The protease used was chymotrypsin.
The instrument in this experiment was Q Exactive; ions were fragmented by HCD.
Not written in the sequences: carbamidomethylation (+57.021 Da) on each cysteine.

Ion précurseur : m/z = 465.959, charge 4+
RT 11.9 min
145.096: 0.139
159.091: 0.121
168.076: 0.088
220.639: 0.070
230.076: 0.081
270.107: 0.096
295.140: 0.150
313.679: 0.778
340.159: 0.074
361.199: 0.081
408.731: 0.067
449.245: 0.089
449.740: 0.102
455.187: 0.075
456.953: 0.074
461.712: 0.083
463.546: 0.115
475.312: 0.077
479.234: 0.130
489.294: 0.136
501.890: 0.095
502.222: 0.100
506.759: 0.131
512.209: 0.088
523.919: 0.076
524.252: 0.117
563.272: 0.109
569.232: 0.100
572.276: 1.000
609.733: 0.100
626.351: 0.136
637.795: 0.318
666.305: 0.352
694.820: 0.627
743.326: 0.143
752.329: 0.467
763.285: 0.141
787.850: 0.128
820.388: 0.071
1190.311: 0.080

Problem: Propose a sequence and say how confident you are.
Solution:
* QGTADGGMMDRDHKRW | 0.99

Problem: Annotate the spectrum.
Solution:
159.091,Imm-W
168.076,b2-H2O
230.076,internal DGG
270.107,b3-NH3
313.679,y4++
340.159,b4-H2O
361.199,y2
449.245,y6++
455.187,b5-H2O
461.712,parent-NH3++++
463.546,y11+++
489.294,y3
501.890,y12+++
502.222,y12+++ isotope
506.759,y7++
512.209,b6-H2O
563.272,y8-H2O++
569.232,b7-H2O
572.276,y8++
609.733,b12-NH3++
626.351,y4
637.795,y9++
666.305,y10++
694.820,y11++
743.326,y12-H2O++
752.329,y12++
787.850,y13++

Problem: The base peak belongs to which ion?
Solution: The peak at m/z 572.276 is the ion y8++, which here means the last 8 residues (MDRDHKRW), charge 2+.

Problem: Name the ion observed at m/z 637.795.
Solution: Assignment for m/z 637.795: y9++, i.e. the last 9 residues (MMDRDHKRW), charge 2+.

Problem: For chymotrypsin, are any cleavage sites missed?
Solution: No site was missed.